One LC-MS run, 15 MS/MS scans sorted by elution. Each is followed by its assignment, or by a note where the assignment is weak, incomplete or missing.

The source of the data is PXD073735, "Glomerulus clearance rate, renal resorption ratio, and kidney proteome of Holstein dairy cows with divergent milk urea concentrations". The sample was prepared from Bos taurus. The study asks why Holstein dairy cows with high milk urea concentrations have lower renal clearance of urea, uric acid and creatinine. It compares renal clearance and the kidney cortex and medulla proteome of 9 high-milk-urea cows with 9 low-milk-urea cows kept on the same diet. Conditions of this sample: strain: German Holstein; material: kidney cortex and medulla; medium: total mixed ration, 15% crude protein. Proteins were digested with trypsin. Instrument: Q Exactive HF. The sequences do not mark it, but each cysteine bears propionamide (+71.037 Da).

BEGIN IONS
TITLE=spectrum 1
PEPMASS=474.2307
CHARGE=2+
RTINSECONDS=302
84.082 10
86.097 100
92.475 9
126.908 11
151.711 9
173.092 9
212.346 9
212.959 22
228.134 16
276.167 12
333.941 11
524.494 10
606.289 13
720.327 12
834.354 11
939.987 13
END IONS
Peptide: INNNSETR (98%)
Monoisotopic mass: 946.4468 Da; Matched intensity: 59%; Protein: Acyl-CoA dehydrogenase family member 11 (ACAD11, Q0P5G8); Residues the ladder does not order: N4-E6, T7-R8
Ion assignments: 276.167 is y2, 606.289 is y5, 720.327 is y6, 834.354 is y7, 228.134 is b2, 86.097 is imm L/I

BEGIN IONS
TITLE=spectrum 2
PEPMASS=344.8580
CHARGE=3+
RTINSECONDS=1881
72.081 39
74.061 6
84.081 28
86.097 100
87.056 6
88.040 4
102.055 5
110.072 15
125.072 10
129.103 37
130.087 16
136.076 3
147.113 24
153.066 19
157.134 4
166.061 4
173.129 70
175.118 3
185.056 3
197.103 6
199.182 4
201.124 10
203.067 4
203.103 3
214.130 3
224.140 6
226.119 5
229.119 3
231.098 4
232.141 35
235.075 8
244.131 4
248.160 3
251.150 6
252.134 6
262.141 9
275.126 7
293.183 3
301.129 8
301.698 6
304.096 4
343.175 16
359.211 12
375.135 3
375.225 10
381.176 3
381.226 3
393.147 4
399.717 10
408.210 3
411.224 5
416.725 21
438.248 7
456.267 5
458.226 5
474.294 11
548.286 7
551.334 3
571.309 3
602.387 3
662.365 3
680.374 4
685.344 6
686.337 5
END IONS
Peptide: SLDDKVLDK (99%)
Monoisotopic mass: 1031.5499 Da; Matched intensity: 61%; Residues the ladder does not order: S1-L2
Ion assignments: 147.113 is y1, 74.061 is y1^2, 262.141 is y2, 375.225 is y3, 474.294 is y4, 602.387 is y5, 301.698 is y5^2, 359.211 is y6^2, 416.725 is y7^2, 201.124 is b2, 129.103 is y1-18, 130.087 is y1-17, 244.131 is y2-18, 293.183 is y5-17^2, 408.210 is y7-17^2, 173.129 is a2, 229.119 is int. LD, 458.226 is int. DDKV, 72.081 is imm V, 84.081 is imm K-17, 86.097 is imm L/I, 88.040 is imm D
Probably mixed in: M[Oxidation]SSAALIHHYTK (4+), giving 235.075 is b2, 248.160 is y2, 393.147 is b4, 411.224 is y3, 548.286 is y4, 685.344 is y5

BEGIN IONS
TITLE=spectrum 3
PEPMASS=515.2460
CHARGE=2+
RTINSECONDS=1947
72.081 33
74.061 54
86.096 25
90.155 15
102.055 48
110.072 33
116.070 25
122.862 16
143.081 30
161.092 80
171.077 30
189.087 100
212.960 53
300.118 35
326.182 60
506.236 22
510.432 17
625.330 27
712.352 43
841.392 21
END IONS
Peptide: TSEGGPPAEGK (60%)
Ion assignments: 712.352 is y8, 841.392 is y9, 189.087 is b2, 171.077 is b2-18, 300.118 is b3-18, 74.061 is a1, 161.092 is a2, 506.236 is parent-18^2, 102.055 is imm E

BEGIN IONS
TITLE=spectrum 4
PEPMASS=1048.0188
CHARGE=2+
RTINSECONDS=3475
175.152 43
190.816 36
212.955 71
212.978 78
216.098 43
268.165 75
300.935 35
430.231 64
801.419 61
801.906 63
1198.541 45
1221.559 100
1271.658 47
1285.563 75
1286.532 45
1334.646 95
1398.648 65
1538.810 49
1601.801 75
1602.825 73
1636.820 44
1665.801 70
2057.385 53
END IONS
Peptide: LTNTPAVISAFSTM[Oxidation]M[Oxidation]SVHR (60%)
Ion assignments: 1198.541 is y10, 1285.563 is y11, 1398.648 is y12, 1665.801 is y15, 430.231 is b4, 1221.559 is y11-64, 1334.646 is y12-64, 1601.801 is y15-64, 268.165 is int. PAV

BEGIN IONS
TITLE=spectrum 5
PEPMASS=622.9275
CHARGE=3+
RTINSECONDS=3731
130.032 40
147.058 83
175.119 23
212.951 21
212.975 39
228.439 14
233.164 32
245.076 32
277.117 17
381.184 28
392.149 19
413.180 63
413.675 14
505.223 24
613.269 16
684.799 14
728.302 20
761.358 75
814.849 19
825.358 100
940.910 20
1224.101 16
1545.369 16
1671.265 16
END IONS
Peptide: FLDEFESCPDM[Oxidation]YQR (90%)
Monoisotopic mass: 1865.7600 Da; Matched intensity: 50%; Protein: Gamma-glutamylaminecyclotransferase (GGACT, Q0VFX9); Residues the ladder does not order: F1-E4, F5-C8, M11-Q13
Ion assignments: 175.119 is y1, 613.269 is y4, 728.302 is y5, 825.358 is y6, 413.180 is y6^2, 505.223 is b4, 761.358 is y6-64, 381.184 is y6-64^2, 233.164 is a2

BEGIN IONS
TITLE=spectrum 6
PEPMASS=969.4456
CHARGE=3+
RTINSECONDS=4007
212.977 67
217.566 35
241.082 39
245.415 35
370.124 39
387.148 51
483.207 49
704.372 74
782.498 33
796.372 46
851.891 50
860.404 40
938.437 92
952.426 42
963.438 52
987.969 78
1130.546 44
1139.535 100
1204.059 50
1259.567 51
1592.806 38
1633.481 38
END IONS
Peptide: QEELESTDVGVQGGAFEGTHMGPFVER (90%)
Monoisotopic mass: 2905.3189 Da; Matched intensity: 75%; Protein: EH-domain containing 2 (EHD2, Q2KJ47); Residues the ladder does not order: Q1-E3, S6-D8, G10-V11, G13-F16, G18-M21, G22-R27
Ion assignments: 704.372 is y6, 1130.546 is y10, 1259.567 is y11, 796.372 is y15^2, 860.404 is y16^2, 938.437 is y18^2, 987.969 is y19^2, 1139.535 is y22^2, 1204.059 is y23^2, 387.148 is b3, 851.891 is y16-17^2, 241.082 is b2-17, 370.124 is b3-17, 483.207 is b4-17, 963.438 is parent-18^3

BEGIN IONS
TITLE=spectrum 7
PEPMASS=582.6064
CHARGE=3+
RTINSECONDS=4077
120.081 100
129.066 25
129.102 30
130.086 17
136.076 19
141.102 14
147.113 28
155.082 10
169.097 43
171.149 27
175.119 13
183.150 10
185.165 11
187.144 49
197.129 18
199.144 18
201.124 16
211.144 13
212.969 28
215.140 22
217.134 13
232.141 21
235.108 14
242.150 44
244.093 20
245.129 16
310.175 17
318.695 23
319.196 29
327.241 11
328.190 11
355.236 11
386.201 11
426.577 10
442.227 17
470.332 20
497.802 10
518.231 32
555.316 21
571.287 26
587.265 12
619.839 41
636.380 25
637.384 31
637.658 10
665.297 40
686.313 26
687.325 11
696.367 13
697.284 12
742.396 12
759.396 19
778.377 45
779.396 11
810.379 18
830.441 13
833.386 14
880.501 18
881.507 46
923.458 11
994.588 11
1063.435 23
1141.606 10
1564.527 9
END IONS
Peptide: VVENLQDDFDFNYK (99%)
Monoisotopic mass: 1744.7944 Da; Matched intensity: 29%; Protein: Signal transducer and activator of transcription (STAT3, F1MX38); Residues the ladder does not order: F11-N12
Ion assignments: 147.113 is y1, 310.175 is y2, 571.287 is y4, 686.313 is y5, 833.386 is y6, 1063.435 is y8, 199.144 is b2, 328.190 is b3, 442.227 is b4, 555.316 is b5, 129.102 is y1-18, 130.086 is y1-17, 171.149 is a2, 120.081 is imm F, 136.076 is imm Y

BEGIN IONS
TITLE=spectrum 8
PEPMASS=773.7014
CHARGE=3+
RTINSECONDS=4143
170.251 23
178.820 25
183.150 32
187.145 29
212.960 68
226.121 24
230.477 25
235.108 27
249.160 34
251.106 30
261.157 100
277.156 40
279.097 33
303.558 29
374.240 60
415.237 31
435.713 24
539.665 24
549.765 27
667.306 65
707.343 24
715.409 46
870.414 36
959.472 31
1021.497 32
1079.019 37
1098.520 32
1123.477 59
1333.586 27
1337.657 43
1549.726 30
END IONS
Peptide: YDNQIHVIDFDDENNIINK (90%)
Monoisotopic mass: 2318.0815 Da; Matched intensity: 37%; Protein: EARP and GARP complex-interacting protein 1 (EIPR1, A0AAA9S5S6); Residues the ladder does not order: Y1-D2, N3-V7, I8-D9, F10-D11, D12-E13, N14-I16, N18-K19
Ion assignments: 261.157 is y2, 374.240 is y3, 715.409 is y6, 959.472 is y8, 279.097 is b2, 870.414 is b7, 435.713 is b7^2, 1098.520 is b9, 549.765 is b9^2, 251.106 is a2

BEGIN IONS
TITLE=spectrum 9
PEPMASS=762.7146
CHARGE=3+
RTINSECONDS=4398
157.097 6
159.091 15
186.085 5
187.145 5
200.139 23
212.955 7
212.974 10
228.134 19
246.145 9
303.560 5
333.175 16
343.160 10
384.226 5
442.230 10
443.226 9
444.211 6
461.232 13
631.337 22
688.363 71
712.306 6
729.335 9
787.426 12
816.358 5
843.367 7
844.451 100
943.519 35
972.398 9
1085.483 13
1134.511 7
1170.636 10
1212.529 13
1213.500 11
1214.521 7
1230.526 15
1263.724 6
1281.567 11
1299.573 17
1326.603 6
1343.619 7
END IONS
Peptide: GGWGSGNLGAGMAGGLVGVGGIQGEK (90%)
Monoisotopic mass: 2285.1223 Da; Matched intensity: 75%; Protein: KRT18 protein (KRT18, A6H7D3); Residues the ladder does not order: G1-L8, G9-A13, G21-I22, G24-K26
Ion assignments: 333.175 is y3, 461.232 is y4, 631.337 is y6, 688.363 is y7, 787.426 is y8, 844.451 is y9, 943.519 is y10, 1170.636 is y13, 729.335 is b8, 1230.526 is b15, 1343.619 is b16, 443.226 is y4-18, 444.211 is y4-17, 712.306 is b8-17, 1212.529 is b15-18, 1213.500 is b15-17, 1326.603 is b16-17, 157.097 is int. VG, 186.085 is int. QG, 200.139 is int. NL-28, 228.134 is int. NL, 159.091 is imm W

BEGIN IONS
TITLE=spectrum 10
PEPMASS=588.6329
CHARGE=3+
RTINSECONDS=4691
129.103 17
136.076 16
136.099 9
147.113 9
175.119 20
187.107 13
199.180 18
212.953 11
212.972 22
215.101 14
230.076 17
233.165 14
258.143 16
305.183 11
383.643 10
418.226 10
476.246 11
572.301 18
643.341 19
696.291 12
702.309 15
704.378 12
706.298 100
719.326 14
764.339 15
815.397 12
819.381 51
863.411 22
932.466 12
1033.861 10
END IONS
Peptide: NDLGVGYLLIGDNDSAK (90%)
Monoisotopic mass: 1762.8737 Da; Matched intensity: 47%; Protein: Aspartyl/asparaginyl beta-hydroxylase (ASPH, Q28056); Residues the ladder does not order: N1-D2, L3-L8, G11-D14, S15-A16
Ion assignments: 147.113 is y1, 305.183 is y3, 706.298 is y7, 819.381 is y8, 932.466 is y9, 230.076 is b2, 129.103 is y1-18, 702.309 is b7-17, 815.397 is b8-17, 136.076 is imm Y

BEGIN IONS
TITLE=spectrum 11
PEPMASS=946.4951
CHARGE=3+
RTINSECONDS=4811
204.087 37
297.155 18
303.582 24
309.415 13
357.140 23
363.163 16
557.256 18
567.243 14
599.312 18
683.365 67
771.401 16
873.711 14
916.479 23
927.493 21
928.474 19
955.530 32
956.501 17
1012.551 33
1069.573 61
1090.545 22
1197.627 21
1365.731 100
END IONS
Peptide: SFQLQLQAPSGDTVPAQGGPPMTQLLR (90%)
Monoisotopic mass: 2836.4542 Da; Matched intensity: 50%; Protein: AP-1 complex subunit gamma (AP1G2, F6QYT8); Residues the ladder does not order: S1-Q3, L4-A8, P9-V14, P15-A16, P20-R27
Ion assignments: 955.530 is y8, 1012.551 is y9, 1069.573 is y10, 1197.627 is y11, 599.312 is y11^2, 683.365 is y13^2, 363.163 is b3, 916.479 is b8, 297.155 is int. QAP, 357.140 is int. PSGD

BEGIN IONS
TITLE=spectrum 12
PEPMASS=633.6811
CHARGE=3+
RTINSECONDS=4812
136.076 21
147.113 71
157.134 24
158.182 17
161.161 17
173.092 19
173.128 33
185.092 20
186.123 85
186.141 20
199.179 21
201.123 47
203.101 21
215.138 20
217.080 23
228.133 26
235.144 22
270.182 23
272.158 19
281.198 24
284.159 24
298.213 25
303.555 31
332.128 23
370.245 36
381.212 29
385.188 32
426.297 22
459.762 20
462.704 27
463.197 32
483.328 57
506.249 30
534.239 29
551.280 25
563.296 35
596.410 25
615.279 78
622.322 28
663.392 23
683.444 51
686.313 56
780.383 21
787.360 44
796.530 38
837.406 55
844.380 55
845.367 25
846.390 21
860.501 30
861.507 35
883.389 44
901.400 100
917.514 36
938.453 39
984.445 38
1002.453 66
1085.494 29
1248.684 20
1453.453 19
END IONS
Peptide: GKLAILSLTTGGTASM[Oxidation]FSK (99%)
Monoisotopic mass: 1898.0183 Da; Matched intensity: 63%; Protein: Ribosyldihydronicotinamide dehydrogenase [quinone] (NQO2, Q3SZT2); Residues the ladder does not order: G1-K2, L3-A4, S15-M16, F17-S18
Ion assignments: 147.113 is y1, 381.212 is y3, 615.279 is y5, 686.313 is y6, 787.360 is y7, 844.380 is y8, 901.400 is y9, 1002.453 is y10, 186.123 is b2, 370.245 is b4, 483.328 is b5, 596.410 is b6, 683.444 is b7, 796.530 is b8, 551.280 is y5-64, 622.322 is y6-64, 780.383 is y8-64, 837.406 is y9-64, 883.389 is y9-18, 938.453 is y10-64, 984.445 is y10-18, 1085.494 is y11-18, 281.198 is b3-18, 173.092 is int. TA, 173.128 is int. LS-28, 185.092 is int. TT-18, 201.123 is int. LS, 203.101 is int. TT, 215.138 is int. LT, 298.213 is int. LAI

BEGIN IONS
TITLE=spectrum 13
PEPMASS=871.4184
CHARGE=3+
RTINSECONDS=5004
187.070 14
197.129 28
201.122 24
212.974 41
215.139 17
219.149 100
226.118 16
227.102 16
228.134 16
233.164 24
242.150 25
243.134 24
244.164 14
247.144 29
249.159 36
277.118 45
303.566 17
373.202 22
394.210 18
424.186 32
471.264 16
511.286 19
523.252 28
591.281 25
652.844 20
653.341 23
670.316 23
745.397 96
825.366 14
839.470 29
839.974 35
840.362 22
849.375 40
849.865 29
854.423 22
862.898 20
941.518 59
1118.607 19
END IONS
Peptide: FVFEFIQNGDTDEEPVPHLHEL (90%)
Monoisotopic mass: 2611.2231 Da; Matched intensity: 42%; Protein: N-fatty-acyl-amino acid synthase/hydrolase PM20D1 (PM20D1, E1BJX8); Residues the ladder does not order: F1-V2, I6-E14, P15-V16, P17-H18, L19-L22
Ion assignments: 511.286 is y4, 745.397 is y6, 373.202 is y6^2, 941.518 is y8, 471.264 is y8^2, 247.144 is b2, 394.210 is b3, 523.252 is b4, 670.316 is b5, 243.134 is y2-18, 219.149 is a2, 424.186 is int. FEF

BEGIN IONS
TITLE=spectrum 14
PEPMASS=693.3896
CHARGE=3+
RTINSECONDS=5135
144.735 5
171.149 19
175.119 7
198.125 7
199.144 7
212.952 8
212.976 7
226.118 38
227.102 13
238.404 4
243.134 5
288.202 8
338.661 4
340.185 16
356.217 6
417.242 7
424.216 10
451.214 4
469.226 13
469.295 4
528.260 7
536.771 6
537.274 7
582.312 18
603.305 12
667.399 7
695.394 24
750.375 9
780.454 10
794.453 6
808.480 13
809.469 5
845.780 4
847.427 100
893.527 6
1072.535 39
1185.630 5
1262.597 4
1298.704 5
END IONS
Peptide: VVPELELLLPQPFADEIR (99%)
Monoisotopic mass: 2077.1459 Da; Matched intensity: 83%; Protein: N-acylethanolamine-hydrolyzing acid amidase (NAAA, A6QPL8); Residues the ladder does not order: P3-L7, P10-Q11, A14-D15
Ion assignments: 175.119 is y1, 288.202 is y2, 417.242 is y3, 603.305 is y5, 750.375 is y6, 847.427 is y7, 424.216 is y7^2, 1072.535 is y9, 536.771 is y9^2, 1185.630 is y10, 1298.704 is y11, 199.144 is b2, 780.454 is b7, 893.527 is b8, 528.260 is y9-17^2, 171.149 is a2, 226.118 is int. PQ, 227.102 is int. PE, 243.134 is int. EL, 340.185 is int. PEL, 356.217 is int. LEL, 469.226 is int. PELE, 582.312 is int. PELEL, 695.394 is int. PELELL, 537.274 is y9^2+i

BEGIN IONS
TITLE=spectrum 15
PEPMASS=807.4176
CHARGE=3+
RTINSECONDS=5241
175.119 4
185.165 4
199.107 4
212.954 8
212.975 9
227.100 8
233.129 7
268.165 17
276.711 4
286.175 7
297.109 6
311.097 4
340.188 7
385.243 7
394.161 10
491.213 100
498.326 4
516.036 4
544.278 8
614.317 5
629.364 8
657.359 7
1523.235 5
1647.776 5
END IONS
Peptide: ATLVLGSLQDFQPELFGLPPYD (90%)
Monoisotopic mass: 2419.2311 Da; Matched intensity: 76%; Protein: Pseudouridine 5'-phosphatase (PUDP, A0AAA9TKF0); Residues the ladder does not order: A1-L3, G6-L18, Y21-D22
Ion assignments: 297.109 is y2, 394.161 is y3, 491.213 is y4, 286.175 is b3, 385.243 is b4, 498.326 is b5, 1647.776 is y14-18, 268.165 is b3-18, 199.107 is int. PE-28, 227.100 is int. PE, 340.188 is int. PEL, 544.278 is int. PELFG, 657.359 is int. PELFGL